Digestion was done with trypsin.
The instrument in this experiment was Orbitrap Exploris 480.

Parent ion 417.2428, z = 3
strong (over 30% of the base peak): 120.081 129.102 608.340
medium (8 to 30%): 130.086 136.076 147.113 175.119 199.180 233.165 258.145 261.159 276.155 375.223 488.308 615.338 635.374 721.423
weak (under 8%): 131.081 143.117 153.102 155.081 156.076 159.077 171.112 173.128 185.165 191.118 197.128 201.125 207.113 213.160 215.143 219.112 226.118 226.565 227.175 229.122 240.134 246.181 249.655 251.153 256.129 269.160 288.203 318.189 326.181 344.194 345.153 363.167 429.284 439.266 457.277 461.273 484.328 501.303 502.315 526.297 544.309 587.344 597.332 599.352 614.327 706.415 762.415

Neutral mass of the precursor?
1248.707 Da, where the mass equals 3 times (m/z − 1.00728).

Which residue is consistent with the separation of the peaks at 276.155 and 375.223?
The separation is 99.068, consistent with valine (V) at residue mass 99.068.

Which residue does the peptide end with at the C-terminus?
Lysine (K).

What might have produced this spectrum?
GTKGISAFIVEK [near certain, 99%]

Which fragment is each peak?
y(1) = 147.113 | y(2) = 276.155 | y(3) = 375.223 | y(4) = 488.308 | y(5) = 635.374 | y(5)++ = 318.189 | y(6) = 706.415 | b(2) = 159.077 | b(4) = 344.194 | b(5) = 457.277 | b(6) = 544.309 | b(8) = 762.415 | y(1)-H2O = 129.102 | y(1)-NH3 = 130.086 | y(2)-H2O = 258.145 | b(3)-H2O = 269.160 | b(4)-H2O = 326.181 | b(5)-H2O = 439.266 | b(6)-H2O = 526.297 | b(7)-H2O = 597.332 | a(2) = 131.081 | a(5) = 429.284 | int(GI-CO) = 143.117 | int(GI) = 171.112 | int(IS-CO) = 173.128 | int(IV-CO) = 185.165 | int(AF-CO) = 191.118 | int(IS) = 201.125 | int(IV) = 213.160 | int(AF) = 219.112 | int(FI-CO) = 233.165 | int(FI) = 261.159 | Imm-F = 120.081

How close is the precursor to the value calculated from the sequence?
By calculation the m/z is 417.2432, which means an error of -1.0 ppm.

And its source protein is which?
Acyl-CoA dehydrogenase (Ferpe_0708, H9UBD8), residues 177 to 188; it is shared, with other genes numbering 1.